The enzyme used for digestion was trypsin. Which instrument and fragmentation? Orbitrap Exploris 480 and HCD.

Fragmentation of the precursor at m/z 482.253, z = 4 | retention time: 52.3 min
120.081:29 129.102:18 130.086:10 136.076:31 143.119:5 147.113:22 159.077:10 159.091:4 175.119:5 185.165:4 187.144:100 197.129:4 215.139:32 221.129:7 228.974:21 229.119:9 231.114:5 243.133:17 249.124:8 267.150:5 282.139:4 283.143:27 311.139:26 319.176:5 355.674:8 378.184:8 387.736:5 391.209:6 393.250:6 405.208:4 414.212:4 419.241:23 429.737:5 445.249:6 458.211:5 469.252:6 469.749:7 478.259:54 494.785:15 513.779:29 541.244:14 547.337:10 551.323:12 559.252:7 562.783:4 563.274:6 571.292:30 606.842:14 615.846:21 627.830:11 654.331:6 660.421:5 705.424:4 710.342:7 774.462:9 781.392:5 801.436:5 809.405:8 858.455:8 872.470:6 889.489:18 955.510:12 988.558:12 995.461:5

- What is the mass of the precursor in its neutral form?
  1924.983 Da, i.e. (m/z − 1.00728) × 4.

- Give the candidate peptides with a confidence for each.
  YFFTIIDAPGHRDFVK - very strong, 99%

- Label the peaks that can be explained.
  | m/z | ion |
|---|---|
| 120.081 | imm. F |
| 129.102 | y1-H2O |
| 130.086 | y1-NH3 |
| 136.076 | imm. Y |
| 147.113 | y1 |
| 197.129 | y3++ |
| 221.129 | internal FT-CO |
| 229.119 | internal ID |
| 231.114 | internal FT-H2O |
| 249.124 | internal FT |
| 283.143 | a2 |
| 311.139 | b2 |
| 319.176 | y8+++ |
| 393.250 | y3 |
| 429.737 | y7++ |
| 458.211 | b3 |
| 469.252 | y8-H2O++ |
| 469.749 | y8-NH3++ |
| 478.259 | y8++ |
| 513.779 | y9++ |
| 541.244 | b4-H2O |
| 559.252 | b4 |
| 562.783 | y10-NH3++ |
| 571.292 | y10++ |
| 627.830 | y11++ |
| 654.331 | b5-H2O |
| 710.342 | internal PGHRDF |
| 801.436 | y6 |
| 858.455 | y7 |
| 955.510 | y8 |
Further peaks fit a co-eluting peptide: TIELVDNLKPFR (3+, m/z 482.28): y1 175.119, b2 215.139, y3 419.241, y4 547.337, y5 660.421, y6 774.462, y7 889.489, y8 988.558